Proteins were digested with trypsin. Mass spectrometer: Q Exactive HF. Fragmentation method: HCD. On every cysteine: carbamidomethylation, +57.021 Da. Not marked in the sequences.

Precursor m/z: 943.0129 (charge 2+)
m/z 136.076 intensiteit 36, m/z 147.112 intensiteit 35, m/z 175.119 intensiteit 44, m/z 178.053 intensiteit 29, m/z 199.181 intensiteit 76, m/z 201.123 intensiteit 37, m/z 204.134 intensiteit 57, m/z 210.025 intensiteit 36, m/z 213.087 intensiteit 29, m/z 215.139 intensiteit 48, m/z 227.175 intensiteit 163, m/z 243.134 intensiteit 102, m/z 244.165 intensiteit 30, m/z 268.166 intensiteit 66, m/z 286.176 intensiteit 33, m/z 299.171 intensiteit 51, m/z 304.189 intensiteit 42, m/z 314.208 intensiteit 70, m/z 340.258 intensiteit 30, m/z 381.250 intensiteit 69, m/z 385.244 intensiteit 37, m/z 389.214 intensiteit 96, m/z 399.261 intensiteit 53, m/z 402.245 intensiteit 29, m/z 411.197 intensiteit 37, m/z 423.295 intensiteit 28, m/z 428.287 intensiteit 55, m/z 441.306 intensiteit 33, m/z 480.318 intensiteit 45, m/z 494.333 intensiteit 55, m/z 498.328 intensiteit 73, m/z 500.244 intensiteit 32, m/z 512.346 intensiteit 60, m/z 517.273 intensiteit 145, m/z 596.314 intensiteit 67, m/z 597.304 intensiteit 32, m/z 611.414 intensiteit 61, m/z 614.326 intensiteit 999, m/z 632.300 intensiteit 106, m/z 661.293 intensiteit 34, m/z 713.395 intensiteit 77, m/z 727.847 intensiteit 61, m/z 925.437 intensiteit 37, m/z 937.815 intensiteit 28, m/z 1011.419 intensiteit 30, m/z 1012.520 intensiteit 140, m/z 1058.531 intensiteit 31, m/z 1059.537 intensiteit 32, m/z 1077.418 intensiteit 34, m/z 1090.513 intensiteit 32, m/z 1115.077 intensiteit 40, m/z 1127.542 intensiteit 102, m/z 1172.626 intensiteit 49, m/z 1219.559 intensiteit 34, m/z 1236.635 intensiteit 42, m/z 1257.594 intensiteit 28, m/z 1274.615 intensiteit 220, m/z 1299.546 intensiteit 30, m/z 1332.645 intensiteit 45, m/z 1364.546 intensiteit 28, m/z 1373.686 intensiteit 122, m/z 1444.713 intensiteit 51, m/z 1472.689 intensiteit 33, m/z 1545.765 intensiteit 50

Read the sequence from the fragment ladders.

The precursor sits at m/z 943.0129 with charge 2+, so the neutral mass is 1884.011 Da.

y series, read from the C-terminus, beginning at water plus a proton (19.018):
y1 147.112: +128.094 = K
y2 204.134: +57.022 = G
y4 389.214: +185.080 = possibly A + N, or G + Q (order not shown)
y5 517.273: +128.059 = Q
y6 614.326: +97.053 = P
y7 713.395: +99.069 = V
y? 1012.520: +299.125 = a gap of unknown composition
y? 1127.542: +115.022 = D
y? 1274.615: +147.073 = F
y? 1373.686: +99.071 = V
y? 1444.713: +71.027 = A
y? 1545.765: +101.052 = T
Remainder from the last y ion to MH+: 339.25 = a gap of unknown composition

The b ions, taken from the N-terminus, build up from a proton (1.007):
b2 227.175: +226.168 = tentatively L/I + L/I
b3 340.258: +113.083 = L/I
b4 441.306: +101.048 = T
b5 512.346: +71.040 = A
b6 611.414: +99.068 = V
b? 1172.626: +561.212 = a gap of unknown composition

These steps get as far as (226.168 Da)LTAVFD(299.125 Da)VPQ(185.080 Da)GK, leaving the gaps open. Any L could be I.

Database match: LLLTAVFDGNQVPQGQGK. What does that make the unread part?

226.168 = LL (calculated 226.168)
299.125 = GNQ (calculated 299.123)
185.080 = GQ (calculated 185.080)
The peptide's calculated mass is 1884.011 Da.

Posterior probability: 0.99
Fragment matches:
- 147.112: y1
- 204.134: y2
- 389.214: y4
- 517.273: y5
- 614.326: y6
- 713.395: y7
- 1012.520: y10
- 1127.542: y11
- 1274.615: y12
- 1373.686: y13
- 1444.713: y14
- 1545.765: y15
- 227.175: b2
- 340.258: b3
- 441.306: b4
- 512.346: b5
- 611.414: b6
- 1172.626: b11
- 500.244: y5-NH3
- 597.304: y6-NH3
- 1257.594: y12-NH3
- 423.295: b4-H2O
- 494.333: b5-H2O
- 199.181: a2
- 215.139: int(LT)
- 268.166: int(LTA-H2O)
- 286.176: int(LTA)
- 385.244: int(LTAV)
- 399.261: int(LLTA)
- 411.197: int(PQGQ)